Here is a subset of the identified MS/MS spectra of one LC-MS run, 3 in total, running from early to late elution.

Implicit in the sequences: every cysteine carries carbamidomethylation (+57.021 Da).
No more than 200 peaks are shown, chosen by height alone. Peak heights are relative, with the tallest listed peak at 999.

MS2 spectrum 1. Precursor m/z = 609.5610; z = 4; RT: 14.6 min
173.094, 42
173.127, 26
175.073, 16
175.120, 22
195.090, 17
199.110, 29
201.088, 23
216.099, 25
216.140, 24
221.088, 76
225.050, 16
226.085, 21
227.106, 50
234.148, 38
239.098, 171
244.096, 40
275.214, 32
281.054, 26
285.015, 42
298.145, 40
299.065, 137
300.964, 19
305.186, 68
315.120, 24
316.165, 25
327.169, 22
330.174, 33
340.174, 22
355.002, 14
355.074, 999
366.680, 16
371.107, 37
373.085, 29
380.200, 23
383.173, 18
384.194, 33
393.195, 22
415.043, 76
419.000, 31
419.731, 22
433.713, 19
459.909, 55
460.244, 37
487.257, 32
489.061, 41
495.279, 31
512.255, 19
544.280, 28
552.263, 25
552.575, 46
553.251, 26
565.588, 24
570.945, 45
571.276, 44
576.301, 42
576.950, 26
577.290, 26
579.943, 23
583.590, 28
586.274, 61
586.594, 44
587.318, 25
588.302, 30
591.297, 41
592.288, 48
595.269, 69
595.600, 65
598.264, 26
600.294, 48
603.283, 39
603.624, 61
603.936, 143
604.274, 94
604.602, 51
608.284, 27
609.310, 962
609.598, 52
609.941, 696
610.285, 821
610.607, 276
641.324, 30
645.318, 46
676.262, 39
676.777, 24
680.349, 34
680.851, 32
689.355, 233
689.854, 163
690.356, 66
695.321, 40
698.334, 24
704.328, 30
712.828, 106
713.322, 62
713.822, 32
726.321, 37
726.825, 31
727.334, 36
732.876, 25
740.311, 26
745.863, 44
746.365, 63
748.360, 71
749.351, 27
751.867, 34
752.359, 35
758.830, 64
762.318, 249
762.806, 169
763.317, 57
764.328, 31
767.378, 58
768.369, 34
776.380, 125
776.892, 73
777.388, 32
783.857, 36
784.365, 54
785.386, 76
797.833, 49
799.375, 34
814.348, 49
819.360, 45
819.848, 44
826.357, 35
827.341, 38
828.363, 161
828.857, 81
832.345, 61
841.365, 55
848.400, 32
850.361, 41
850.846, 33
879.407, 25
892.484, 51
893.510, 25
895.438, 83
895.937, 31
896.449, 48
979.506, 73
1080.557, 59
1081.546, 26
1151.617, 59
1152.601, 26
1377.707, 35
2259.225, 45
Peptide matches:
* NEKPTQSVSSPEATSGSTGSVEKK	very likely
Calculated mass: 2434.1823 Da
Share of listed intensity explained: 14%
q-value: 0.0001
Protein match: Histone-lysine N-methyltransferase NSD3 (NSD3, Q9BZ95)
Assignments: 275.214 [y2], 892.484 [y9], 979.506 [y10], 1080.557 [y11], 1151.617 [y12], 576.301 [y12++], 1377.707 [y14], 689.355 [y14++], 459.909 [y14+++], 732.876 [y15++], 776.380 [y16++], 244.096 [b2], 785.386 [b7], 393.195 [b7++], 226.085 [b2-H2O], 553.251 [b5-NH3], 680.349 [b6-H2O], 767.378 [b7-H2O], 768.369 [b7-NH3], 384.194 [b7-H2O++], 216.099 [a2], 460.244 [y14+++ 13C], 689.854 [y14++ 13C], 690.356 [y14++ 13C2]

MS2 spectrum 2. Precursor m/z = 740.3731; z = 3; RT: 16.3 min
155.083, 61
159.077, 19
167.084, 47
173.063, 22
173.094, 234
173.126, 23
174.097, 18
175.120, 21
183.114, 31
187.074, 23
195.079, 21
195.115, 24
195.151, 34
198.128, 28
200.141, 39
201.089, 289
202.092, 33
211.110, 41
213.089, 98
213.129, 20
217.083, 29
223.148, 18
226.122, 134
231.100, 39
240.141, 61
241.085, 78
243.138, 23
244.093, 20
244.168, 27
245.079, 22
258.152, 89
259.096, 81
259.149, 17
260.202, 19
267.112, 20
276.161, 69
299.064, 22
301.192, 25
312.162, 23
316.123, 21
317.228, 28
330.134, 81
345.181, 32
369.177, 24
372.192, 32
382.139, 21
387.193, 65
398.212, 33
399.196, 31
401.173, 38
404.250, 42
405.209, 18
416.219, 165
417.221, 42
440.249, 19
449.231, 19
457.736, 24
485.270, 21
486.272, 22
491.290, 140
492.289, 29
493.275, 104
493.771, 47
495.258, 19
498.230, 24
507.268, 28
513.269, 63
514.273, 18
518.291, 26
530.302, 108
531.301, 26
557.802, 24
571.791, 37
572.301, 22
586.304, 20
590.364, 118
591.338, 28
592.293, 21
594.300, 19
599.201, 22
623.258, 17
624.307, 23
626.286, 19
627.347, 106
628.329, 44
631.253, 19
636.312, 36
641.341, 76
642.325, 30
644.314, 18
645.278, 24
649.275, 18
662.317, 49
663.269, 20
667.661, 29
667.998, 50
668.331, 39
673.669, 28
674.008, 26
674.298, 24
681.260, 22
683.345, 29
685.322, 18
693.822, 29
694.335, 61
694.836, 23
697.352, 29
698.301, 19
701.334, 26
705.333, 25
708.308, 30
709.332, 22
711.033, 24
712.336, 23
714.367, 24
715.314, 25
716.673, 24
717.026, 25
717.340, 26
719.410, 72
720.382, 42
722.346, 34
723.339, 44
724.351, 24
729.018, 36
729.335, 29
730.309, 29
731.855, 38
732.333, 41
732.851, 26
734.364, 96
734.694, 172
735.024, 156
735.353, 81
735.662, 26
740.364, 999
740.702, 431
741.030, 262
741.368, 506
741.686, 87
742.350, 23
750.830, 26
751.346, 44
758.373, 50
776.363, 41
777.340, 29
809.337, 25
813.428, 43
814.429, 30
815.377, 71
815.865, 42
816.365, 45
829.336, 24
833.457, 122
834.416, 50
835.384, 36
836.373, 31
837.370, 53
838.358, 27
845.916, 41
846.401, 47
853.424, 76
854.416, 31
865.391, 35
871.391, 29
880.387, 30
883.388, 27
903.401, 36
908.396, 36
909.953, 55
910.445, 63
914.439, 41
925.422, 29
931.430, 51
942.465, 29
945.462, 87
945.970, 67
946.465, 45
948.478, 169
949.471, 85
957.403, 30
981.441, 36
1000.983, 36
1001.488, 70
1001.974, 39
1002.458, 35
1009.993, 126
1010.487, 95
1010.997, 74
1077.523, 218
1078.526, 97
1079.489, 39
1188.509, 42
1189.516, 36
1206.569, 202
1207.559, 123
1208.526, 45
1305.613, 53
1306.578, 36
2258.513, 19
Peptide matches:
* AEEAKKEQVEEDNEVSSGLK	near certain
Calculated mass: 2218.0601 Da
Share of listed intensity explained: 50%
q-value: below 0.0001
Protein match: Golgin subfamily B member 1 (GOLGB1, Q14789)
Assignments: 260.202 [y2], 404.250 [y4], 491.290 [y5], 590.364 [y6], 719.410 [y7], 833.457 [y8], 948.478 [y9], 1077.523 [y10], 1206.569 [y11], 1305.613 [y12], 717.340 [y13++], 845.916 [y15++], 909.953 [y16++], 945.462 [y17++], 1009.993 [y18++], 673.669 [y18+++], 201.089 [b2], 330.134 [b3], 401.173 [b4], 457.736 [b8++], 507.268 [b9++], 571.791 [b10++], 636.312 [b11++], 693.822 [b12++], 815.377 [b14++], 931.430 [y9-NH3], 644.314 [y12-H2O++], 1000.983 [y18-H2O++], 1001.488 [y18-NH3++], 449.231 [b8-NH3++], 685.322 [b12-NH3++], 742.350 [b13-NH3++], 173.094 [a2], 734.364 [precursor-H2O+++], 734.694 [precursor-NH3+++], 740.364 [precursor+++], 345.181 [internal-SSGL], 174.097 [a2 13C], 202.092 [b2 13C], 492.289 [y5 13C], 674.008 [y18+++ 13C], 735.024 [precursor-NH3+++ 13C], 735.353 [precursor-NH3+++ 13C2], 740.702 [precursor+++ 13C], 741.030 [precursor+++ 13C2], 741.368 [precursor+++ 13C3], 945.970 [y17++ 13C], 946.465 [y17++ 13C2], 1010.487 [y18++ 13C], 1078.526 [y10 13C]

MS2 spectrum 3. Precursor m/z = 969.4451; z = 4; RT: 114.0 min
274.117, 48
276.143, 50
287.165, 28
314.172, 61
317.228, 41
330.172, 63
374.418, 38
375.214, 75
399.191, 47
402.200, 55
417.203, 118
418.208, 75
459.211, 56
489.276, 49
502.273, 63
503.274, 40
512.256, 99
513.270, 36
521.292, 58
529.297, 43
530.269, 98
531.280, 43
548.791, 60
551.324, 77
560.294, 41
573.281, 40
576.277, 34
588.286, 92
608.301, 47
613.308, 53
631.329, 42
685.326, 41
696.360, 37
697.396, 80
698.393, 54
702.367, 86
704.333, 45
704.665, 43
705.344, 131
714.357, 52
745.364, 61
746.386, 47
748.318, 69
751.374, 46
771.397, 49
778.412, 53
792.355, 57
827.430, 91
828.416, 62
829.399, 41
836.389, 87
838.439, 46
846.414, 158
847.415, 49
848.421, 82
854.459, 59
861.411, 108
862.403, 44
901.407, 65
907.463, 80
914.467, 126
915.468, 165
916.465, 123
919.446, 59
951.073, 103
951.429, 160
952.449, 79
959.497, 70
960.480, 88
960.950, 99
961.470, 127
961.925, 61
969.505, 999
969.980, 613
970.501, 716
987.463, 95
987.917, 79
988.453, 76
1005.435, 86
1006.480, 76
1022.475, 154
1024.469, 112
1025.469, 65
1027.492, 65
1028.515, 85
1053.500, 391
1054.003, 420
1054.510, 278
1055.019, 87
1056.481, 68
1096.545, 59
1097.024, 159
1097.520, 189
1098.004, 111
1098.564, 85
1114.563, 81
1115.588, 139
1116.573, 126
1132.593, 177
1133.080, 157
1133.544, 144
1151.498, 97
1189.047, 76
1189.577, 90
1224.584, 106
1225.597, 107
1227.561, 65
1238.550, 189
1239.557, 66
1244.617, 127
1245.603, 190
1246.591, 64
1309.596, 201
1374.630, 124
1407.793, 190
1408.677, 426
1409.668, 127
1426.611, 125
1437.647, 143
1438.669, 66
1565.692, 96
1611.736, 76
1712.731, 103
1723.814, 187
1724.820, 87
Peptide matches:
* TGDKWCIYPTYDYTHCLCDSIEHITHSLCTK	very likely
Calculated mass: 3873.6895 Da
Share of listed intensity explained: 18%
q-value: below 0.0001
Protein match: Glutamine--tRNA ligase (QARS1, P47897)
Assignments: 608.301 [y5], 745.364 [y6], 846.414 [y7], 959.497 [y8], 1096.545 [y9], 548.791 [y9++], 1225.597 [y10], 613.308 [y10++], 987.463 [y16++], 704.333 [y17+++], 792.355 [y19+++], 951.073 [y23+++], 1005.435 [y24+++], 402.200 [b4], 588.286 [b5], 748.318 [b6], 861.411 [b7], 1024.469 [b8], 951.429 [b15++], 1565.692 [b25++], 828.416 [y7-H2O], 829.399 [y7-NH3], 1408.677 [y12-NH3], 1098.004 [y18-NH3++], 704.665 [y17+++ 13C], 847.415 [y7 13C], 1025.469 [b8 13C]

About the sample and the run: Organism(s): Homo sapiens. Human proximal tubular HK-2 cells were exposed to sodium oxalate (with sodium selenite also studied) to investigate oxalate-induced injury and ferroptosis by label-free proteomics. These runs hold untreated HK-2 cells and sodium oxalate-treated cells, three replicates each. The sample: strain: HK-2; material: cells. Digestion protease: trypsin. MS2 spectra: HCD, acquired on Q Exactive.